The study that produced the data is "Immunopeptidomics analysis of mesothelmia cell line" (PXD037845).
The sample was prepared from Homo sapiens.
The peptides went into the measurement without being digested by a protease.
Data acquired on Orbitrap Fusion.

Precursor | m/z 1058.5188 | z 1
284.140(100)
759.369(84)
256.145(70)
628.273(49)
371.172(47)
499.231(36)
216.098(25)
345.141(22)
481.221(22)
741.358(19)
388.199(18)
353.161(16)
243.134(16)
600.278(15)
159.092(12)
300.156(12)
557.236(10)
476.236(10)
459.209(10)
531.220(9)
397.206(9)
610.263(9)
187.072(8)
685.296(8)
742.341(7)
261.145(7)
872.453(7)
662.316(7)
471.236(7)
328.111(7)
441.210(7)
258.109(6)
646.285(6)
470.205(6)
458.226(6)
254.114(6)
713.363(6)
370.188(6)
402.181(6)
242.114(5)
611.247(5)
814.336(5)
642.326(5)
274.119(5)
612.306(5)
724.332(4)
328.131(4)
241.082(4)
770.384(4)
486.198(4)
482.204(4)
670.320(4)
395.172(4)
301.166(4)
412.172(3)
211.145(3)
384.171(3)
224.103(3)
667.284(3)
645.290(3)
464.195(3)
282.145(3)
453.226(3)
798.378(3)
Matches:
  GEIPWSQEL	very high
Modified residues: none
Error: +3.3 ppm
Share of listed intensity explained: 50%
Cleavages seen: 6 of 8
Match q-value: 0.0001
Taxon: Homo sapiens
Order not shown by the fragments: G1-E2, E8-L9
Fragment annotation:
159.092: W immonium
187.072: b2
243.134: y2-H2O
261.145: y2
300.156: b3
345.141: int SQE
353.161: int PWS-H2O
371.172: int PWS
397.206: b4
402.181: int WSQ
458.226: y4-H2O
459.209: y4-NH3
476.236: y4
499.231: int PWSQ
531.220: int WSQE
628.273: int PWSQE
642.326: a6
645.290: y5-NH3
662.316: y5
670.320: b6
741.358: y6-H2O
742.341: y6-NH3
759.369: y6
770.384: a7
798.378: b7
872.453: y7